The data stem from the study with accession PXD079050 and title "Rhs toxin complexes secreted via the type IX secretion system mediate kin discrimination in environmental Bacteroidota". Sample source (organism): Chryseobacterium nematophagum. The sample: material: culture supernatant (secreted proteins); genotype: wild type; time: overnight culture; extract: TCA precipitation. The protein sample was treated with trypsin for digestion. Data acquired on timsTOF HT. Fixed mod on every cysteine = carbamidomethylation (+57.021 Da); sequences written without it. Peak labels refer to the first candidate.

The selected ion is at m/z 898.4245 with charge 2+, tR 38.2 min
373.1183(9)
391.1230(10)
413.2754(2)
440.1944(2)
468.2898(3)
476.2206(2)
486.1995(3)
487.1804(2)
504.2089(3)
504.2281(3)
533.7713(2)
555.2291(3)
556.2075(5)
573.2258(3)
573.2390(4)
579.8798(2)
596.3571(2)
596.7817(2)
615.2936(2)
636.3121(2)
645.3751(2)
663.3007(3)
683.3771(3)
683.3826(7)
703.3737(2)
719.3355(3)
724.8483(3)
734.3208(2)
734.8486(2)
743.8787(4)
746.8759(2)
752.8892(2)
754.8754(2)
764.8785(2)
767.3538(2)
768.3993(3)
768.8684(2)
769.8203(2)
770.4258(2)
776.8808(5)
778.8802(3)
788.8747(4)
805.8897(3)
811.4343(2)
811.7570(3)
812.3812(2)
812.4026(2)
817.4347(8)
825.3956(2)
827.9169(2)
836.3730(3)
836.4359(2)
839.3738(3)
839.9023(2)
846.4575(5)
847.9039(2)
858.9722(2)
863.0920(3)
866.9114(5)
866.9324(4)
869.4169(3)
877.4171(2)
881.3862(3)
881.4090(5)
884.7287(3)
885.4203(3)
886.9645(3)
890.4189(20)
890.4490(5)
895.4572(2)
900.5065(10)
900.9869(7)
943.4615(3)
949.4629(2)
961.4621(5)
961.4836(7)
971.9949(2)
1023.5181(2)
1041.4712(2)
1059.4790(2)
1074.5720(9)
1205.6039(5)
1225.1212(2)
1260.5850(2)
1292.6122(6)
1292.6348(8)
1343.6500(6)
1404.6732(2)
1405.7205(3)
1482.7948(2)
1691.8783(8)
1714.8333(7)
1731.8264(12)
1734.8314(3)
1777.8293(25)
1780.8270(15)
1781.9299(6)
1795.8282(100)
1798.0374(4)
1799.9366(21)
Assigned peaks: 468.2898 -> y4, 596.3571 -> y5 +Q, 683.3826 -> y6 +S, 846.4575 -> y7 +Y, 961.4836 -> y8 +D, 1074.5720 -> y9 +L, 1205.6039 -> y10 +M, 1292.6348 -> y11 +S, 1405.7205 -> y12 +L, 703.3737 -> y12^2+, 776.8808 -> y13^2+ +M(ox), 391.1230 -> b3 +ENM(ox), 504.2089 -> b4 +L, 943.4615 -> y8-18, 825.3956 -> y14-17^2+, 373.1183 -> b3-18, 486.1995 -> b4-18, 487.1804 -> b4-17, 573.2390 -> b5-18, 476.2206 -> a4
Leading candidate: ENM(ox)LSMLDYSQHIAK
Reliability: 99%
Modifications: oxidation on M3
Calculated mass: 1794.8281 Da
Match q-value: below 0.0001
Taxon: Chryseobacterium nematophagum
Observed mass: 1794.834 Da
Residues whose order the peaks leave open: E1-N2, H12-K15